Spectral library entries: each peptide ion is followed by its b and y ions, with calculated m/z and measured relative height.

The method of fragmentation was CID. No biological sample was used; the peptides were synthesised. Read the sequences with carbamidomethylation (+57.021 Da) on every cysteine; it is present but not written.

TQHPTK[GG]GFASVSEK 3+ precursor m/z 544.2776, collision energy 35
(230.11 14) = b(2);
(231.63 2) = y(4)++;
(276.16 3) = y(2);
(310.67 1) = y(6)++;
(363.19 11) = y(3);
(367.17 33) = b(3);
(384.20 6) = y(7)++;
(404.21 26) = b(6)++;
(412.71 2) = y(8)++;
(432.72 18) = b(7)++;
(462.26 10) = y(4);
(464.23 2) = b(4);
(506.25 100) = b(8)++;
(533.78 14) = y(9)++;
(549.29 20) = y(5);
(565.27 8) = b(5);
(584.30 3) = y(10)++;
(585.29 8) = b(10)++;
(620.33 63) = y(6);
(632.83 83) = y(11)++;
(634.82 5) = b(11)++;
(678.34 4) = b(12)++;
(701.36 61) = y(12)++;
(742.86 7) = b(13)++;
(765.39 3) = y(13)++;
(767.39 22) = y(7);
(807.41 4) = b(6);
(824.41 40) = y(8);
(864.43 3) = b(7);
(1167.60 2) = y(10)

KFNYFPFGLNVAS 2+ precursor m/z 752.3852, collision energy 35
(390.20 3) = y(4);
(472.74 2) = b(7)++;
(501.25 2) = b(8)++;
(553.28 12) = b(4);
(560.30 3) = y(6);
(664.35 27) = b(11)++;
(699.86 91) = b(12)++;
(700.35 100) = b(5);
(707.37 4) = y(7);
(797.40 2) = b(6);
(804.43 33) = y(8);
(944.47 5) = b(7);
(951.49 11) = y(9);
(1001.49 2) = b(8);
(1114.57 12) = b(9);
(1228.61 5) = b(10);
(1327.68 3) = b(11)

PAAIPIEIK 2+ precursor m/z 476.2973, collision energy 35
(147.11 2) = y(1);
(169.10 17) = b(2);
(240.13 32) = b(3);
(260.20 17) = y(2);
(353.22 33) = b(4);
(389.24 2) = y(3);
(450.27 1) = b(5);
(502.32 1) = y(4);
(599.38 100) = y(5);
(692.40 19) = b(7);
(712.46 16) = y(6);
(783.50 64) = y(7);
(805.48 4) = b(8);
(854.53 17) = y(8)

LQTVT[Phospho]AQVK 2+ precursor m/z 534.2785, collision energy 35
(242.15 40) = b(2);
(246.18 5) = y(2);
(343.20 8) = b(3);
(374.24 7) = y(3);
(413.71 2) = y(7)++;
(442.27 3) = b(4);
(445.28 9) = y(4);
(477.74 7) = y(8)++;
(626.29 15) = y(5);
(694.32 2) = b(6);
(725.36 15) = y(6);
(822.38 2) = b(7);
(826.41 100) = y(7);
(921.44 5) = b(8)

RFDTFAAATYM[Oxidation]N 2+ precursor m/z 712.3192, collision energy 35
(280.10 17) = y(2);
(304.18 2) = b(2);
(419.20 2) = b(3);
(443.16 31) = y(3);
(491.24 2) = b(9)++;
(520.25 6) = b(4);
(544.21 53) = y(4);
(572.77 4) = b(10)++;
(615.24 59) = y(5);
(646.29 80) = b(11)++;
(667.32 29) = b(5);
(686.28 35) = y(6);
(738.36 33) = b(6);
(757.32 15) = y(7);
(809.39 83) = b(7);
(880.43 100) = b(8);
(904.39 4) = y(8);
(981.48 50) = b(9);
(1005.43 4) = y(9);
(1120.46 1) = y(10);
(1144.54 29) = b(10);
(1291.58 4) = b(11)

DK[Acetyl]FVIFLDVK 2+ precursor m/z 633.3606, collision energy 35
(246.18 9) = y(2);
(286.14 35) = b(2);
(311.18 1) = y(5)++;
(323.18 2) = b(5)++;
(361.21 14) = y(3);
(367.73 4) = y(6)++;
(396.72 1) = b(6)++;
(417.26 6) = y(7)++;
(433.21 49) = b(3);
(453.26 2) = b(7)++;
(474.29 16) = y(4);
(490.79 2) = y(8)++;
(510.77 4) = b(8)++;
(532.28 39) = b(4);
(560.31 4) = b(9)++;
(575.85 15) = y(9)++;
(621.36 68) = y(5);
(645.36 13) = b(5);
(734.44 60) = y(6);
(792.43 16) = b(6);
(833.51 49) = y(7);
(905.51 19) = b(7);
(980.58 100) = y(8);
(1020.54 9) = b(8);
(1119.61 10) = b(9)

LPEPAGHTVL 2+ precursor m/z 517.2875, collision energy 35
(211.14 9) = b(2);
(231.17 4) = y(2);
(332.22 2) = y(3);
(340.19 23) = b(3);
(347.70 2) = y(7)++;
(351.68 2) = b(7)++;
(402.21 27) = b(8)++;
(412.22 1) = y(8)++;
(451.74 100) = b(9)++;
(460.75 69) = y(9)++;
(469.28 1) = y(4);
(508.28 45) = b(5);
(526.30 2) = y(5);
(597.34 2) = y(6);
(694.39 46) = y(7);
(702.36 9) = b(7);
(803.40 9) = b(8);
(823.43 10) = y(8);
(902.47 5) = b(9);
(920.48 3) = y(9)

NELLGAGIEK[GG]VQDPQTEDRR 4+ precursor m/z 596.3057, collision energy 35
(226.12 3) = y(5)+++;
(244.09 6) = b(2);
(357.18 10) = b(3);
(446.25 1) = y(3);
(451.23 17) = y(7)++;
(470.26 3) = b(4);
(495.92 3) = y(11)+++;
(508.74 3) = y(8)++;
(527.28 1) = b(5);
(538.93 5) = y(12)+++;
(570.31 7) = b(10)++;
(572.77 8) = y(9)++;
(575.29 3) = y(4);
(576.63 9) = y(13)+++;
(619.84 4) = b(11)++;
(622.30 5) = y(10)++;
(638.32 50) = y(16)+++;
(655.34 1) = b(7);
(676.02 1) = y(17)+++;
(676.34 59) = y(5);
(713.71 100) = y(18)+++;
(741.38 2) = b(13)++;
(743.37 5) = y(11)++;
(756.72 4) = y(19)+++;
(768.43 2) = b(8);
(807.90 6) = y(12)++;
(892.95 2) = y(14)++;
(956.98 4) = y(16)++

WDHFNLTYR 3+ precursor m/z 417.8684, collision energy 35
(175.12 7) = y(1);
(220.12 9) = y(3)++;
(276.66 9) = y(4)++;
(293.62 2) = b(4)++;
(333.68 7) = y(5)++;
(338.18 59) = y(2);
(350.65 7) = b(5)++;
(407.22 57) = y(6)++;
(439.23 100) = y(3);
(457.71 7) = b(7)++;
(475.75 9) = y(7)++;
(533.26 63) = y(8)++;
(552.31 30) = y(4);
(586.24 4) = b(4);
(666.36 7) = y(5);
(700.28 4) = b(5);
(813.37 4) = b(6)